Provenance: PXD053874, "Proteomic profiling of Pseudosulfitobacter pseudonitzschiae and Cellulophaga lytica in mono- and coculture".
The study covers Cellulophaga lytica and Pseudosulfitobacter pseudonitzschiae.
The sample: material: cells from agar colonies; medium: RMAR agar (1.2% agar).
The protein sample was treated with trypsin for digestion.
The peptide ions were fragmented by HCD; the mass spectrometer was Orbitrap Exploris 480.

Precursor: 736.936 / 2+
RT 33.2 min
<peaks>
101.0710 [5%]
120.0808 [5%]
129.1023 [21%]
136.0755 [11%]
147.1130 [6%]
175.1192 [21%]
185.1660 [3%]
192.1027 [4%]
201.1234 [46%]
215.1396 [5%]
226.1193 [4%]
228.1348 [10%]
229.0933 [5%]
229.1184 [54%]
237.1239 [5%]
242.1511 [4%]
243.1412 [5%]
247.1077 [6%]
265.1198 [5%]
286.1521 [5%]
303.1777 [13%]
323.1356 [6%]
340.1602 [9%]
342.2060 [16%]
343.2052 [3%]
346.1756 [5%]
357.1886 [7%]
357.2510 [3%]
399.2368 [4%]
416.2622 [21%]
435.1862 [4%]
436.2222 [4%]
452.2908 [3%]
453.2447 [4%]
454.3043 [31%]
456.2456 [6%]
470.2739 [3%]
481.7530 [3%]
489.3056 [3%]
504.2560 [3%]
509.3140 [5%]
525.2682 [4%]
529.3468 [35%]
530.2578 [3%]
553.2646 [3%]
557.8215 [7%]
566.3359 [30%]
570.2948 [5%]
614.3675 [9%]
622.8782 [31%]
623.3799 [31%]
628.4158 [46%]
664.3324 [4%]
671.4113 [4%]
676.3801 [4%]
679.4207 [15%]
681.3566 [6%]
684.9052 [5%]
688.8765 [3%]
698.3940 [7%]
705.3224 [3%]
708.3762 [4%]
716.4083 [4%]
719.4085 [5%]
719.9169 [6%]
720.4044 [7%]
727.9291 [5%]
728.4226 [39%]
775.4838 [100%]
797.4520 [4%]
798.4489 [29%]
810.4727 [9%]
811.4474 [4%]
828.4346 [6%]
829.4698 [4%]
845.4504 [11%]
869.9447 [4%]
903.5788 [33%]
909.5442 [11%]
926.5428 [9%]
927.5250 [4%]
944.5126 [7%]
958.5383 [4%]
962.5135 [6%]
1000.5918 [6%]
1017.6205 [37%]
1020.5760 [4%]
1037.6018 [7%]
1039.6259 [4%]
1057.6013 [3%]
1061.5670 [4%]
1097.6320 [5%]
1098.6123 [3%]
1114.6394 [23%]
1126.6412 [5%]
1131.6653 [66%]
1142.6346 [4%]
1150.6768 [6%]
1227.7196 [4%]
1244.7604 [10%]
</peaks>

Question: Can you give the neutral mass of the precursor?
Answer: The calculation (m/z − 1.00728) × 2 returns 1471.857 Da.

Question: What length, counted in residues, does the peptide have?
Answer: It contains 12 residues.

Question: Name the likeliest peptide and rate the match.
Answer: DLINNKFVLLQR
Assignment confidence: confident

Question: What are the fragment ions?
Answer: imm(Q) at 101.07, imm(F) at 120.08, y(1) at 175.12, a(2) at 201.12, internal IN at 228.13, internal NN at 229.09, b(2) at 229.12, internal LQ at 242.15, y(2)-NH3 at 286.15, y(2) at 303.18, b(3) at 342.21, internal NNK at 357.19, y(3)-NH3 at 399.24, y(3) at 416.26, y(7)^2 at 452.29, b(4) at 456.25, internal INNK at 470.27, internal NNKF at 504.26, y(8)^2 at 509.31, y(4) at 529.35, b(5)-NH3 at 553.26, y(9)-NH3^2 at 557.82, y(9)^2 at 566.34, b(5) at 570.29, y(10)-NH3^2 at 614.37, y(10)^2 at 622.88, y(10)^2 13C at 623.38, y(5) at 628.42, y(11)^2 at 679.42, b(6)-NH3 at 681.36, precursor-H2O^2 at 727.93, precursor-NH3^2 at 728.42, y(6) at 775.48, b(7) at 845.45, y(7) at 903.58, b(8) at 944.51, y(8)-NH3 at 1000.59, y(8) at 1017.62, b(9) at 1057.60, y(9)-NH3 at 1114.64, y(9) at 1131.67, y(10)-NH3 at 1227.72, y(10) at 1244.76
Looks chimeric with: YTVLDKNQVLQVDLQPPLK, charge 3, m/z 737.75; its peaks: y(1) at 147.11, b(2) at 265.12, y(3) at 357.25, y(4) at 454.30, y(7) at 810.47, y(8) at 909.54, y(9) at 1037.60, b(9) at 1061.57